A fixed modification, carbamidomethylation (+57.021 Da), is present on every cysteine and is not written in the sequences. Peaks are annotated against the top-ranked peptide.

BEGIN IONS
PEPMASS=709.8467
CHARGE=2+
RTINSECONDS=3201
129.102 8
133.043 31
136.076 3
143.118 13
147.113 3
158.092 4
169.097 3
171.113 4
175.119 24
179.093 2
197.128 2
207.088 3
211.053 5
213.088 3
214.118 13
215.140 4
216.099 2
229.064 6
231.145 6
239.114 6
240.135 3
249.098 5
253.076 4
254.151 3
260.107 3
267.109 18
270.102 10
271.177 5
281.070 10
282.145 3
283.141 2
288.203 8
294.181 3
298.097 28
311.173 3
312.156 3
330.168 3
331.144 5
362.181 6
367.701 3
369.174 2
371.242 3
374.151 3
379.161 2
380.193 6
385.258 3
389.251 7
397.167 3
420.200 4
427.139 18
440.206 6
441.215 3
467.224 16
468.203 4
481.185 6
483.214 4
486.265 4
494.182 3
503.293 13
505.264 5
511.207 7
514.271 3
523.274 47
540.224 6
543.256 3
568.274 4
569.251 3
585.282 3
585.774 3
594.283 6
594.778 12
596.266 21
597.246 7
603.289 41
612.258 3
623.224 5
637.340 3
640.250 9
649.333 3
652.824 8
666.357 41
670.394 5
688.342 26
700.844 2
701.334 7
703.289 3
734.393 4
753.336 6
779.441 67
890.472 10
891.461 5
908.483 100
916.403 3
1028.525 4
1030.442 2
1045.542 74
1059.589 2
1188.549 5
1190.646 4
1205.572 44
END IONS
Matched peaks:
* 175.119 = y1 +R
* 288.203 = y2 +I
* 389.251 = y3 +T
* 503.293 = y4 +N
* 666.357 = y5 +Y
* 779.441 = y6 +L
* 908.483 = y7 +E
* 1045.542 = y8 +H
* 523.274 = y8^2
* 1205.572 = y9 +C
* 603.289 = y9^2
* 652.824 = y10^2 +V
* 214.118 = b2 +(+43.01)-AV
* 374.151 = b3 +C
* 511.207 = b4 +H
* 640.250 = b5 +E
* 753.336 = b6 +L
* 916.403 = b7 +Y
* 1030.442 = b8 +N
* 158.092 = y1-NH3
* 271.177 = y2-NH3
* 371.242 = y3-H2O
* 486.265 = y4-NH3
* 649.333 = y5-NH3
* 890.472 = y7-H2O
* 891.461 = y7-NH3
* 1028.525 = y8-NH3
* 514.271 = y8-H2O^2
* 1188.549 = y9-NH3
* 594.283 = y9-H2O^2
* 594.778 = y9-NH3^2
* 483.214 = a4
* 612.258 = a5
* 700.844 = precursor-H2O^2
* 701.334 = precursor-NH3^2
* 197.128 = internal TI-H2O
* 215.140 = internal TI
* 216.099 = internal NT
* 239.114 = internal HE-CO
* 249.098 = internal HE-H2O
* 260.107 = internal VC
* 267.109 = internal HE
* 270.102 = internal CH-CO
* 298.097 = internal CH
* 362.181 = internal HEL-H2O
* 379.161 = internal YNT
* 380.193 = internal HEL
* 397.167 = internal VCH
* 427.139 = internal CHE
* 540.224 = internal CHEL
* 543.256 = internal HELY
* 133.043 = C(cam) immonium
* 136.076 = Y immonium
Top hit: (+43.01)-AVCHELYNTIR - 0.99
Chemical formula: C60H95N19O19S | Matched intensity: 75% | Cleavages seen: 10 of 10 | Protein: Protein polybromo-1 (PBRM1, Q86U86) | Organism: Homo sapiens | Order not shown by the fragments: none

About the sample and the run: Sample origin: Homo sapiens. Sample details: clinical group: histologically normal; time: adult; material: CD4+ T cells; extract: basic reversed-phase peptide fractionation; method: basic reversed-phase fractionation, LTQ Orbitrap Elite; fraction: 04. Fragmentation was done with HCD.